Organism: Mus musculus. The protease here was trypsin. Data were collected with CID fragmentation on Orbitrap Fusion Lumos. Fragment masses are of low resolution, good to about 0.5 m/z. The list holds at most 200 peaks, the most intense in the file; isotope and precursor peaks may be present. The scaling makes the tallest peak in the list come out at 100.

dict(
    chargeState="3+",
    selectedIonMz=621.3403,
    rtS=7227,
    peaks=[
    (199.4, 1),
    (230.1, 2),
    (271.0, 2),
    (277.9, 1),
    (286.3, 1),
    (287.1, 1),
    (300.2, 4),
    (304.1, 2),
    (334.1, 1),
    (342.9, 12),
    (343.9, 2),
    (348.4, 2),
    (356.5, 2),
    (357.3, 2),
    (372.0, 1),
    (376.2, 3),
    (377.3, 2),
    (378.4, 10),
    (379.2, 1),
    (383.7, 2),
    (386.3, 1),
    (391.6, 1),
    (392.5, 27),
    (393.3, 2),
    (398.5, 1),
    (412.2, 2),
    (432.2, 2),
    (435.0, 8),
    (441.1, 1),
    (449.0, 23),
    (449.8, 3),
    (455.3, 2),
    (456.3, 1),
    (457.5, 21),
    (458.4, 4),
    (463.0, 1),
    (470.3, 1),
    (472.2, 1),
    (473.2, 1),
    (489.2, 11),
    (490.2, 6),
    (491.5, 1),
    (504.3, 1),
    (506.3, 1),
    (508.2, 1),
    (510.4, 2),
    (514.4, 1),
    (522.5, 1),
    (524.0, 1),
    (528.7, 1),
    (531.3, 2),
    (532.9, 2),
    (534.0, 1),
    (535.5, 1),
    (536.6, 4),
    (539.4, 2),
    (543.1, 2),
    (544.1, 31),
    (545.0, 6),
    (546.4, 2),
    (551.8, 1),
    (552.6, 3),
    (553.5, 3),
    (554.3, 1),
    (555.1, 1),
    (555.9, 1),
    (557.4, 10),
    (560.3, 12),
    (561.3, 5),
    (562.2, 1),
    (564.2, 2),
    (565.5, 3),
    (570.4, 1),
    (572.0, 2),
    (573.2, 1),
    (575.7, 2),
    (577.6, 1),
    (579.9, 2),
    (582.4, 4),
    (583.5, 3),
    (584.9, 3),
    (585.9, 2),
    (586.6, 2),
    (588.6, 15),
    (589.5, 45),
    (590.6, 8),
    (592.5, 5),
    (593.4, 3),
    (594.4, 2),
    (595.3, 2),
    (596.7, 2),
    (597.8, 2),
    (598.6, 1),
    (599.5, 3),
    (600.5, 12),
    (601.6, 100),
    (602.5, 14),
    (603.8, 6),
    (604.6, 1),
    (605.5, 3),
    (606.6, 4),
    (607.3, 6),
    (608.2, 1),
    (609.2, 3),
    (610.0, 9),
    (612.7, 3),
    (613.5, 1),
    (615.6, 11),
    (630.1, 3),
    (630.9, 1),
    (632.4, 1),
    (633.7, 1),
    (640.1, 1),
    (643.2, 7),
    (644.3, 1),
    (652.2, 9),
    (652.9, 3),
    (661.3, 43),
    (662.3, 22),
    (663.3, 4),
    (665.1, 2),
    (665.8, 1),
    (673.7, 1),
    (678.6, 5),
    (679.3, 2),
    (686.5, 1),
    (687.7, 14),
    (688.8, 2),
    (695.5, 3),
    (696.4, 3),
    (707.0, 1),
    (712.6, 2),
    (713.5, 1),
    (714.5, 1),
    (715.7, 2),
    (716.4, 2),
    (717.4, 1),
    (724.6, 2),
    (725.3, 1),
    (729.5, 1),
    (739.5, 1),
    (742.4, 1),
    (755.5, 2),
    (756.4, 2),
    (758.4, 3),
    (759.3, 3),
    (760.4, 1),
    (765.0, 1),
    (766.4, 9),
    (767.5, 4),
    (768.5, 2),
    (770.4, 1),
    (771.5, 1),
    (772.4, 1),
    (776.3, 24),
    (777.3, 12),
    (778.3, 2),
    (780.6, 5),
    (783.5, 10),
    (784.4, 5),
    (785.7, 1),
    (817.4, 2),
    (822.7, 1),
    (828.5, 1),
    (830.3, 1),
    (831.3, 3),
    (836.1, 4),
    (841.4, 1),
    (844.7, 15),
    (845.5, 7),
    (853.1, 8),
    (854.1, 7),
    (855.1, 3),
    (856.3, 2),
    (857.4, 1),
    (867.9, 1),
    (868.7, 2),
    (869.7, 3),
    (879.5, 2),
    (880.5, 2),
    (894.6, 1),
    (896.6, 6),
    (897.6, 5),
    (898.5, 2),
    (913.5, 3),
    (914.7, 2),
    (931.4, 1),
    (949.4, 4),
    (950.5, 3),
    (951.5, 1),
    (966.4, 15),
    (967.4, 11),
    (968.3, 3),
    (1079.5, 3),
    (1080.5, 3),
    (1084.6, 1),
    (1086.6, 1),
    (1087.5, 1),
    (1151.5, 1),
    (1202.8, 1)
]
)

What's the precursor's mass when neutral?
1860.999 Da. Working: subtract the proton mass 1.00728 from the m/z, then multiply by 3.

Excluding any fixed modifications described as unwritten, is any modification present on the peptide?
Yes, it bears a TMT 6/10/11-plex tag on the N-terminus and oxidation to kynurenine on W7.

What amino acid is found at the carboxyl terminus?
R (arginine).

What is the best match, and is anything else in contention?
(tmt)-RVNLAIW(kyn)DTAGQER
Match confidence: 0.90
Alternatives: n/a

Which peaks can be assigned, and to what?
489.2 (y4); 560.3 (y5); 661.3 (y6); 776.3 (y7); 966.4 (y8); 1079.5 (y9); 599.5 (b3); 712.6 (b4); 783.5 (b5); 392.5 (b5++); 896.6 (b6); 449.0 (b6++); 544.1 (b7++); 601.6 (b8++); 652.2 (b9++); 687.7 (b10++); 844.7 (b13++); 582.4 (b3-NH3); 695.5 (b4-NH3); 766.4 (b5-NH3); 879.5 (b6-NH3); 615.6 (parent-H2O+++); 561.3 (y5 isotope); 662.3 (y6 isotope); 713.5 (b4 isotope); 767.5 (b5-NH3 isotope); 777.3 (y7 isotope); 784.4 (b5 isotope); 897.6 (b6 isotope); 967.4 (y8 isotope); 1080.5 (y9 isotope)